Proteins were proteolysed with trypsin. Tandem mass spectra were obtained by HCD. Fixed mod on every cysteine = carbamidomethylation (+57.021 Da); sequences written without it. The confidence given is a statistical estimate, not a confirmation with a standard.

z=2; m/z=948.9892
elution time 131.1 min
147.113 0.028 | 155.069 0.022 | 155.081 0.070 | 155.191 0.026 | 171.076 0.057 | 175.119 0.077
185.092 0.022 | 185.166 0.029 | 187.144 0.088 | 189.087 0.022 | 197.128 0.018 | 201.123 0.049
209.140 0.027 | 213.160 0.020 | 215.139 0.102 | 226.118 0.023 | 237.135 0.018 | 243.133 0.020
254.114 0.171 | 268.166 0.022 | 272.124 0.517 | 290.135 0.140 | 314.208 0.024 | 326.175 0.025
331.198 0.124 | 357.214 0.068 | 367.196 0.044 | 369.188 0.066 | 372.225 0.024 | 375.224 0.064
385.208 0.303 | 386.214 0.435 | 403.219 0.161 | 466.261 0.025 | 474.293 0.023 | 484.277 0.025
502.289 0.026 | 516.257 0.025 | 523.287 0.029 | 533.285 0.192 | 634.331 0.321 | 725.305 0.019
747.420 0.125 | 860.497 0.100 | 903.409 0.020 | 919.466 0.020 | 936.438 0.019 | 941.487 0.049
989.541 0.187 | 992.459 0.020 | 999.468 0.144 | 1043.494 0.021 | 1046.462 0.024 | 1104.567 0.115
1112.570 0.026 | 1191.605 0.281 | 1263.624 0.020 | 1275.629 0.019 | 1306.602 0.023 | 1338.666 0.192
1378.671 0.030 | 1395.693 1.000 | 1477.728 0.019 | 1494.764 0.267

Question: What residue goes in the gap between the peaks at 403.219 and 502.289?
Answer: The gap is 99.070, which matches valine (V), residue mass 99.068.

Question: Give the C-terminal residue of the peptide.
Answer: Arginine, symbol R.

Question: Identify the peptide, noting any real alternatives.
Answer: STTLVGFSDELITFPNR 99%

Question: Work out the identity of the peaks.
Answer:
1395.693  y12+
272.124  b3-H2O+
386.214  y3+
634.331  y5+
385.208  b4-H2O+
1191.605  y10+
1494.764  y13+
1338.666  y11+
533.285  y4+
989.541  y8+
403.219  b4+
290.135  b3+
747.420  y6+
1104.567  y9+
215.139  internal-TL
860.497  y7+
187.144  internal-TL-CO
175.119  y1+
369.188  y3-NH3+
375.224  a4+
171.076  b2-H2O+
1378.671  y12-NH3+
185.166  internal-LV-CO
502.289  b5+
484.277  b5-H2O+
516.257  y4-NH3+
314.208  internal-TLV
474.293  a5+
189.087  b2+
213.160  internal-LV
243.133  internal-EL
1477.728  y13-NH3+
197.128  internal-TL-H2O

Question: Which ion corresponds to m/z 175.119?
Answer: m/z 175.119: y1+, the last residue (R), charge 1+.

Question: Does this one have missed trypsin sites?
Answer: Count: 0.

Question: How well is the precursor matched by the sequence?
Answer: With a calculated m/z of 948.9887, the error comes to +0.5 ppm.